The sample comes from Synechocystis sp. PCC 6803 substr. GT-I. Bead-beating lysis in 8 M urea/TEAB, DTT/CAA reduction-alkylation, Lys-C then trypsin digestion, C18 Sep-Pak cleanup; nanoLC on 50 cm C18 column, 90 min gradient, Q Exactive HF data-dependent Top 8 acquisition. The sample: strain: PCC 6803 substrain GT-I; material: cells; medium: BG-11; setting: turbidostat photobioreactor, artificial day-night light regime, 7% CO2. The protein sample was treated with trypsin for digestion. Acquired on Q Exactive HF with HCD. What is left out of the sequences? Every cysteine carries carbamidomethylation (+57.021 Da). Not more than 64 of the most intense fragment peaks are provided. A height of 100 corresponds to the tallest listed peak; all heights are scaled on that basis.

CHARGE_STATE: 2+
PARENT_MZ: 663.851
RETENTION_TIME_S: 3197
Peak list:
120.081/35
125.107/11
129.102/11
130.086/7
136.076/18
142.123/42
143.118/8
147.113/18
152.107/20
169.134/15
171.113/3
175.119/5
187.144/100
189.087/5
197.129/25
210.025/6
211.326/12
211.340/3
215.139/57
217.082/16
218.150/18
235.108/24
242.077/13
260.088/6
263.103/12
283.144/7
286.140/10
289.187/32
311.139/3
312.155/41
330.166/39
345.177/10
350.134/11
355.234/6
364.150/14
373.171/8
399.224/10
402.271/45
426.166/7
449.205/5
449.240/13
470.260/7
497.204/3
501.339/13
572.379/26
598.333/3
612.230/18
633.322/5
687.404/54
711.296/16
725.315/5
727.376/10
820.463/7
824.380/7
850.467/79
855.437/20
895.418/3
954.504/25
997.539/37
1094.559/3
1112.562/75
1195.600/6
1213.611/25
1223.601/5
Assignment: LTDFYDAVLAAK, very strong
Elemental formula: C62H95N13O19
Theoretical neutral mass: 1325.6867 Da
Intensity explained: 75%
Taxon: Synechocystis sp.
Neutral mass: 1325.687 Da
Cleavage: one end was not made by the enzyme
Peak annotations:
* 147.11 = y1
* 218.15 = y2
* 289.19 = y3
* 402.27 = y4
* 501.34 = y5
* 572.38 = y6
* 687.40 = y7
* 850.47 = y8
* 997.54 = y9
* 1112.56 = y10
* 1213.61 = y11
* 215.14 = b2
* 330.17 = b3
* 129.10 = y1-18
* 130.09 = y1-17
* 1094.56 = y10-18
* 1195.60 = y11-18
* 197.13 = b2-18
* 312.16 = b3-18
* 187.14 = a2
* 143.12 = int. AV-28
* 171.11 = int. AV
* 189.09 = int. TD-28
* 217.08 = int. TD
* 235.11 = int. DF-28
* 263.10 = int. DF
* 283.14 = int. FY-28
* 286.14 = int. DAV
* 311.14 = int. FY
* 350.13 = int. YDA
* 355.23 = int. AVLA
* 364.15 = int. TDF
* 399.22 = int. DAVL
* 426.17 = int. DFY
* 449.21 = int. YDAV
* 497.20 = int. FYDA
* 120.08 = imm(F)
* 136.08 = imm(Y)